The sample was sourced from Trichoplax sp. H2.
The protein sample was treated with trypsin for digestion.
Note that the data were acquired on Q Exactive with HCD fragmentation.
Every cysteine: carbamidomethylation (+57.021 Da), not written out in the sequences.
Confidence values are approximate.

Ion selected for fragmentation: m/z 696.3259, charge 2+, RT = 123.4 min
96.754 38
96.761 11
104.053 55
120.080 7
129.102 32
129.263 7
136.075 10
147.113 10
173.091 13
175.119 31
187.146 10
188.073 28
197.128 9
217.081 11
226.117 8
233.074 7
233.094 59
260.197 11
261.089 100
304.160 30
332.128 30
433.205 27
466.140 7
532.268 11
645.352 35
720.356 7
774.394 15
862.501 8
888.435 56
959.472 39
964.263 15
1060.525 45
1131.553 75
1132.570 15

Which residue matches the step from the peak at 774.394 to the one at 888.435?
Between the peaks lies a gap of 114.041, matching asparagine (N), for which the residue mass is 114.043.

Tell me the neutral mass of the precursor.
Evaluating 2 × (m/z − 1.00728) gives 1390.637 Da.

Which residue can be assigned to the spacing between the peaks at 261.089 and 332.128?
It works out to 71.039, which fits alanine (A) (residue mass 71.037).

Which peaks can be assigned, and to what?
261.089 -> b2, 1131.553 -> y10, 233.094 -> a2, 888.435 -> y7, 104.053 -> M immonium, 1060.525 -> y9, 959.472 -> y8, 645.352 -> y5, 175.119 -> y1, 332.128 -> b3, 304.160 -> y2, 433.205 -> y3, 774.394 -> y6, 173.091 -> int(AT), 532.268 -> y4

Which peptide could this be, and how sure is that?
MEATANELVEER (99%)

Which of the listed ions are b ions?
b2 and b3.